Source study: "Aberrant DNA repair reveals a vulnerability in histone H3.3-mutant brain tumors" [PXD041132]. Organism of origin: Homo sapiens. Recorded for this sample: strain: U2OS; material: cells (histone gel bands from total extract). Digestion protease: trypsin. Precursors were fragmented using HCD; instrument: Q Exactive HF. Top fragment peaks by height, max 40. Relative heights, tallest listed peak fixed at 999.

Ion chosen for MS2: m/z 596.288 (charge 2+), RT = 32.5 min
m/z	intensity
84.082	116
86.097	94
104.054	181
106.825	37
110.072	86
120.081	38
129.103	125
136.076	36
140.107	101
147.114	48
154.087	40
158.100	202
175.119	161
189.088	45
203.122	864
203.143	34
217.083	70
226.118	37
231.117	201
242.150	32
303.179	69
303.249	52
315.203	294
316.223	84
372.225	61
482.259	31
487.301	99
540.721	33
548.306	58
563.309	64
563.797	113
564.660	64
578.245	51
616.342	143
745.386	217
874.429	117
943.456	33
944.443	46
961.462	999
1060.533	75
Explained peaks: {"175.12": "y1", "303.18": "y2", "487.30": "y3", "616.34": "y4", "745.39": "y5", "874.43": "y6", "961.46": "y7", "1060.53": "y8", "231.12": "b2", "943.46": "y7-H2O", "944.44": "y7-NH3", "203.12": "a2", "189.09": "int. SE-CO", "217.08": "int. SE", "104.05": "imm M"}
Sequence: MVSEEEK(prop)QR (90%)
Modifications: propionylation on K7
Chemical formula: C48H82N14O19S
Protein: Coiled-coil domain-containing protein 43 (CCDC43, Q96MW1)
Measured neutral mass: 1190.561 Da
Residues the ladder does not order: none